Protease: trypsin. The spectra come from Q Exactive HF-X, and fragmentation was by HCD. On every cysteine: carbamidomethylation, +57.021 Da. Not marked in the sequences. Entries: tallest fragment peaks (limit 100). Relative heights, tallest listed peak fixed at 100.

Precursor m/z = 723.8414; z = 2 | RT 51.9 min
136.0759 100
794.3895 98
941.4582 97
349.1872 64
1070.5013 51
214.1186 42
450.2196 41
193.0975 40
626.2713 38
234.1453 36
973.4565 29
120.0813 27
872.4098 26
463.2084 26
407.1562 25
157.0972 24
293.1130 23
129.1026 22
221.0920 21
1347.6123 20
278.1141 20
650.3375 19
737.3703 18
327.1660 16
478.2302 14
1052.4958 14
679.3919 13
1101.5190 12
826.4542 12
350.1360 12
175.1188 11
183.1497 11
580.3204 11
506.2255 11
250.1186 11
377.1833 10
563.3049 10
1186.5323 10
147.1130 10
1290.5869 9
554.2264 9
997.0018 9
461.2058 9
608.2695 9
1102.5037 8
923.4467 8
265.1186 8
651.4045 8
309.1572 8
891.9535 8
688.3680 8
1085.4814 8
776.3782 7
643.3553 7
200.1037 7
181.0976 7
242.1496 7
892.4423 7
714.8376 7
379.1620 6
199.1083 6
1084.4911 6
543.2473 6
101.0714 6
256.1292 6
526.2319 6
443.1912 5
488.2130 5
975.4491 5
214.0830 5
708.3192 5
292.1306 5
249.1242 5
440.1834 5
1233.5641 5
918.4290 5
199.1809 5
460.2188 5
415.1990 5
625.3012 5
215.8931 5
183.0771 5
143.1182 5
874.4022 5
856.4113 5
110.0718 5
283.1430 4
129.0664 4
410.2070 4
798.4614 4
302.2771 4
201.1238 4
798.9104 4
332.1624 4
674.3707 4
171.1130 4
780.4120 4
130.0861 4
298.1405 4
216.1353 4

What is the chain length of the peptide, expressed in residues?
Residues: 14.

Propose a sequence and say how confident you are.
VGGYEFGSSITDSK
P(correct): 99%
Alternative assignments: none found

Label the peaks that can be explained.
120.0813 (imm(F)); 129.1026 (a2); 130.0861 (y1-17); 136.0759 (imm(Y)); 147.1130 (y1); 157.0972 (b2); 193.0975 (int GY-28); 201.1238 (int SI); 214.1186 (b3); 216.1353 (y2-18); 221.0920 (int GY); 234.1453 (y2); 265.1186 (int YE-28); 278.1141 (int GGY); 292.1306 (int FGS); 293.1130 (int YE); 349.1872 (a4); 350.1360 (int GYE); 377.1833 (b4); 379.1620 (int FGSS); 407.1562 (int GGYE); 440.1834 (int YEF); 450.2196 (y4); 478.2302 (a5); 488.2130 (b5-18); 506.2255 (b5); 563.3049 (y5); 650.3375 (y6); 714.8376 (prec-18^2+); 737.3703 (y7); 776.3782 (y8-18); 794.3895 (y8); 923.4467 (y9-18); 941.4582 (y9); 1052.4958 (y10-18); 1070.5013 (y10); 1233.5641 (y11); 1290.5869 (y12); 1347.6123 (y13)
Apparently also in the isolation window: RTPPAGVFYQGWSATPIANGSLGHDIHHPRGDAK, 5+, precursor 722.97. Ions: 580.3204 (b6); 643.3553 (y6); 679.3919 (b7); 780.4120 (y7); 826.4542 (b8)